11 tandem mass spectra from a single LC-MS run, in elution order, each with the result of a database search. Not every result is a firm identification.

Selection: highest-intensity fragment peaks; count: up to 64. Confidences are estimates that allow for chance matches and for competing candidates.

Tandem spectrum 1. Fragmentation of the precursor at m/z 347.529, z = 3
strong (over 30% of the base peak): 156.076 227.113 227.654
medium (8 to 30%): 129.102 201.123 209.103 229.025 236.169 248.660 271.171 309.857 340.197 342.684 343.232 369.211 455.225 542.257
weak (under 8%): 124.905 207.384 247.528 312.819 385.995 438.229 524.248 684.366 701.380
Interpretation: KKELSDIAH
Probability: 99%
Matched intensity: 61%
Bonds covered: 6 of 8
Matched peaks:
156.076: y1
227.113: y2
129.102: b2^2
455.225: y4
542.257: y5
369.211: b3-17
342.684: b6-17^2
201.123: internal LS
340.197: y3
209.103: y2-18
524.248: y5-18
701.380: b6

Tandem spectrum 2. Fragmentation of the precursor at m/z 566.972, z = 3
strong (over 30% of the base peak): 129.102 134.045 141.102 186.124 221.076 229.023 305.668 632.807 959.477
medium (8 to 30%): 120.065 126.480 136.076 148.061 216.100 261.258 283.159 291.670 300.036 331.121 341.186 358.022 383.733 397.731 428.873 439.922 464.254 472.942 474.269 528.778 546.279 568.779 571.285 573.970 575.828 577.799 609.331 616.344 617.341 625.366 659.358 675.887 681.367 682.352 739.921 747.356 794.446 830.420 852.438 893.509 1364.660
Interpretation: KVTSH(+57.02)AIVKEVTQSD
Probability: 35%
Other contenders: (+57.02)-KVTSHAIVKEVTQSD (confidence 30%); K(+57.02)VTSHAIVKEVTQSD (confidence 20%)
Matched peaks (top candidate):
221.076: y2
134.045: y1
305.668: b5^2
341.186: b6^2
681.367: b6
397.731: b7^2
575.828: b10^2
625.366: b11^2
893.509: b8
331.121: y3-18
739.921: b13^2
794.446: b7
675.887: b12^2

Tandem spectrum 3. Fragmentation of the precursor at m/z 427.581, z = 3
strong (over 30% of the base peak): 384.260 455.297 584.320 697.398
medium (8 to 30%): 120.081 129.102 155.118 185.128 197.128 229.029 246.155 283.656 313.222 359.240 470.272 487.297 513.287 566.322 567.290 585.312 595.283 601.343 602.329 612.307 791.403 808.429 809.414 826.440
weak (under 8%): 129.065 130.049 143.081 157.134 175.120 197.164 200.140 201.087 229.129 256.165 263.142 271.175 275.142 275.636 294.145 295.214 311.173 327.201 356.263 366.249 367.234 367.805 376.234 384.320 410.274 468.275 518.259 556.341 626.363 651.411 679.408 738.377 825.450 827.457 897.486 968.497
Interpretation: KALAAELN(-17.03)QLRA
Probability: 75%
Matched peaks:
584.320: y5
384.260: b4
455.297: b5
697.398: y6
809.414: y7-17
246.155: y2
567.290: y5-17
359.240: y3
566.322: b6-18
487.297: y4
470.272: y4-17
808.429: y7-18
826.440: y7
313.222: b3
185.128: internal AL
157.134: internal AL-28
295.214: b3-18
356.263: a4
367.234: b4-17
256.165: internal ALA
366.249: b4-18
679.408: b7-18
143.081: internal AA
200.140: b2
201.087: internal AE
229.129: y2-17
327.201: internal ALAA
897.486: y8

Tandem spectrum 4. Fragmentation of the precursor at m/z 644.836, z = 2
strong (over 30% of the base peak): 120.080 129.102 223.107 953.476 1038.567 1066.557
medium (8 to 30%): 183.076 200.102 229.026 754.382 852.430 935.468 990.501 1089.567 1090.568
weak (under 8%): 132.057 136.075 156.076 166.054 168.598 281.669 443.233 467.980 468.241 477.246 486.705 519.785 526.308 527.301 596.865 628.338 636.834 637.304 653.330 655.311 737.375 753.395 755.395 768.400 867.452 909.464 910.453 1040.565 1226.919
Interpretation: AQVARPGGDTIFG
Probability: 99%
Matched intensity: 70%
Bonds covered: 6 of 12
Matched peaks:
120.080: immonium F
953.476: b10
1066.557: b11
223.107: y2
1038.567: a11
200.102: b2
852.430: b9
1090.568: y11 iso1
935.468: b10-18
183.076: b2-17
990.501: y10
1089.567: y11
526.308: b5
477.246: b10^2
468.241: b10-18^2

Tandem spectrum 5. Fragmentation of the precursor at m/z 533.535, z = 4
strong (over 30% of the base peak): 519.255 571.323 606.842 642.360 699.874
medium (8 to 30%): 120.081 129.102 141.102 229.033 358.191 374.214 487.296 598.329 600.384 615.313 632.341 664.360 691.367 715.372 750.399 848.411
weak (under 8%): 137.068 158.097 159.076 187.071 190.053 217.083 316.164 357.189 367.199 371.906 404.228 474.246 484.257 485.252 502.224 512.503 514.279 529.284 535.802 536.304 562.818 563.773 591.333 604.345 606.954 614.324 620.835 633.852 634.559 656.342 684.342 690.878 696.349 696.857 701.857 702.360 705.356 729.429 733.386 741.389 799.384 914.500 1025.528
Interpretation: (+57.02)-KFADLTDAAARNAELLRQA
Probability: 55%
Matched peaks:
699.874: y13^2
642.360: y12^2
606.842: y11^2
519.255: b4
571.323: y10^2
600.384: y5
632.341: b5
487.296: y4
848.411: b7
750.399: y14^2
615.313: b5-17
120.081: immonium F
374.214: y3
358.191: b6-18^2
598.329: y11-17^2
691.367: y13-17^2
715.372: b6-18
702.360: b13^2 iso1
604.345: a5
690.878: y13-18^2
316.164: b2-17
357.189: y3-17
741.389: y14-18^2
914.500: y8
733.386: b6
633.852: y12-17^2
217.083: internal TD
729.429: y6
159.076: internal AD-28
701.857: b13^2
529.284: precursor-17^4
187.071: internal AD
502.224: b4-17
535.802: y9^2
404.228: b3
562.818: y10-17^2
367.199: b6^2
614.324: b5-18
158.097: b2-18^2

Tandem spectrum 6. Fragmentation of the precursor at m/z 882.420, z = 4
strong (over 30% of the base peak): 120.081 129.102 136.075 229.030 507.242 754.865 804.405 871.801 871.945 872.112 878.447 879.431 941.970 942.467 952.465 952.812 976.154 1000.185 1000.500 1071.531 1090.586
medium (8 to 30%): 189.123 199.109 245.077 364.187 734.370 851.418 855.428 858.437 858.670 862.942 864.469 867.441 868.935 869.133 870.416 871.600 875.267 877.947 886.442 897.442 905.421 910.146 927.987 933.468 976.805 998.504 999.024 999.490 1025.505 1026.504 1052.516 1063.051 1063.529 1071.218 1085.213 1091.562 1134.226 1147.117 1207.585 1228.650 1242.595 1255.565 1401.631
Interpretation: KVTGTLDANRSSYDVFQLEFN(+0.98)DGAYNIKDSTG
Probability: 65%
Other contenders: KVTGTLDANRSSYDVFQLEFNDGAYNIKDSTG via the M+1 peak (confidence 15%); KVTGTLDANRSSYDVFQ(+0.98)LEFNDGAYNIKDSTG (confidence 10%)
Matched peaks (top candidate):
120.081: immonium F
804.405: b15^2
942.467: b17^2 iso1
941.970: b17^2
136.075: immonium Y
878.447: b16^2 iso1
754.865: b14^2
879.431: y8-18
507.242: y5
877.947: b16^2
933.468: b17-17^2
1063.051: b19^2
897.442: y8
868.935: b16-18^2
998.504: b18^2
734.370: y7
1255.565: y12
1242.595: b22-18^2
1026.504: y10 iso1
1025.505: y10

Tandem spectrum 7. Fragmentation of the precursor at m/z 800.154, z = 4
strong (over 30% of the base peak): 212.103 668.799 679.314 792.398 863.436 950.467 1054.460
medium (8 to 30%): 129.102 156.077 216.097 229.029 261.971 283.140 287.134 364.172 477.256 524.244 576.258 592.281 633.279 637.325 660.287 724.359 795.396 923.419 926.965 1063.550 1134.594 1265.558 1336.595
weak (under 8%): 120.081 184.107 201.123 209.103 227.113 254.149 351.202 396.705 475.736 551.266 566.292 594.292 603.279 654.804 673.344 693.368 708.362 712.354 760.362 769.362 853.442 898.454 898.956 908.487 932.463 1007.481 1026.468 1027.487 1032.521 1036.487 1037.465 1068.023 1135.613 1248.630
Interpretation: KKVADALTNAVAH(+57.02)VDDM(+15.99)PNALSALSDLHAH
Probability: 25%
Other contenders: KK(+57.02)VADALTNAVAHVDDM(+15.99)PNALSALSDLHAH (confidence 15%); KKVADALTNAVAHVD(+57.02)DM(+15.99)PNALSALSDLHAH (confidence 10%); KKVADALTNAVAHVDD(+57.02)M(+15.99)PNALSALSDLHAH (confidence 10%)
Matched peaks (top candidate):
950.467: y9
679.314: y6
863.436: y8
792.398: y7
212.103: internal PN
1063.550: y10
129.102: b2^2
283.140: internal PNA
926.965: b17^2
477.256: y4
364.172: y3
592.281: y5
156.077: y1
287.134: internal TNA
216.097: internal TN
1134.594: y11
712.354: b20^3
1248.630: y12
932.463: y9-18
673.344: y13^2
227.113: y2
1068.023: b20^2
396.705: y7^2
475.736: y9^2
209.103: y2-18
853.442: b16^2
184.107: internal PN-28
201.123: internal LS

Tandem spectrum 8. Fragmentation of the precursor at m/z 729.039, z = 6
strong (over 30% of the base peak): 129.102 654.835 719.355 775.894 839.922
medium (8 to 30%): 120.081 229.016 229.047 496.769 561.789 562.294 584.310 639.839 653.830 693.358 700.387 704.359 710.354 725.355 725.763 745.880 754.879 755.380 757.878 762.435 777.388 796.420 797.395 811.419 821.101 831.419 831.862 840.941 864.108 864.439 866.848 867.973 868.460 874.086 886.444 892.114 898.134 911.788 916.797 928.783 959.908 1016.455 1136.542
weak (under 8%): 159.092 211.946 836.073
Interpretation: KC(+57.02)IIKHPN(+0.98)GTQETILLNHTFNETQIEWFRAGSALNRM
Probability: 75%
Matched peaks:
719.355: y12^2
775.894: y13^2
654.835: y11^2
839.922: y14^2
704.359: b12^2
120.081: immonium F
811.419: b14^2
755.380: b13^2 iso1
745.880: b13-18^2
754.879: b13^2
864.439: b22^3 iso1
639.839: b11^2
867.973: b15^2
821.101: b21^3
831.419: y14-17^2
762.435: b6-18
562.294: y10^2 iso1
864.108: b22^3
710.354: y12-18^2
496.769: b8^2
916.797: y23^3
561.789: y10^2
700.387: b18^3
159.092: immonium W

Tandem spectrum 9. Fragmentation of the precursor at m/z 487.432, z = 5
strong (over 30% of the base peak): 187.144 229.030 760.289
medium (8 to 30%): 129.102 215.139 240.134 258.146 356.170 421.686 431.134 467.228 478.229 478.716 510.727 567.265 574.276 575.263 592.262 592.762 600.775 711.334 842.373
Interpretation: KEPDC(+57.02)FKDIVNMLMHHDRF via the M+1 peak
Probability: 90%
Matched intensity: 56%
Bonds covered: 8 of 18
Matched peaks:
760.289: b6-17
356.170: y5^2
510.727: b8^2
421.686: y6^2
600.775: y9^2
574.276: y4
711.334: y5
592.762: y9-17^2 iso1
592.262: y9-17^2
567.265: b9^2
258.146: b2
478.229: y7^2
842.373: y6
240.134: b2-18

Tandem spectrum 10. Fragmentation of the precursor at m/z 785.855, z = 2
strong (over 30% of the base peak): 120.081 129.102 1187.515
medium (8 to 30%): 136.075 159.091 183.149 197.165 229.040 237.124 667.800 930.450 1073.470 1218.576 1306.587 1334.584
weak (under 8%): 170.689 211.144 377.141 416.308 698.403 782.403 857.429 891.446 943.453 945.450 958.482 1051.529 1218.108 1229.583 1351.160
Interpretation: (+42.01)-AETEERSLDNFFA
Probability: 30%
Matched peaks:
120.081: immonium F
1187.515: b10
1334.584: b11
1073.470: b9
1306.587: a11
237.124: y2
667.800: b11^2

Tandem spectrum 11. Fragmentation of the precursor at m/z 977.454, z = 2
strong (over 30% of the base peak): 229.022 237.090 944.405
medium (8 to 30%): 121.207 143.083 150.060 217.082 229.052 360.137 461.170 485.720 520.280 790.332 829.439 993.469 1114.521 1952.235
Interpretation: SEMEEALTAITEELAVSM
Probability: 90%
Matched intensity: 43%
Bonds covered: 5 of 17
Matched peaks:
237.090: y2
944.405: b9-18
217.082: b2
360.137: internal TEE
461.170: internal MEEA
150.060: y1
790.332: b7
520.280: y5

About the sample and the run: This one is from Homo sapiens. The sample: material: frontal cortex; clinical group: Alzheimer's disease. Digestion was done with Lys-N. Note that the data were acquired on Orbitrap Eclipse with HCD fragmentation.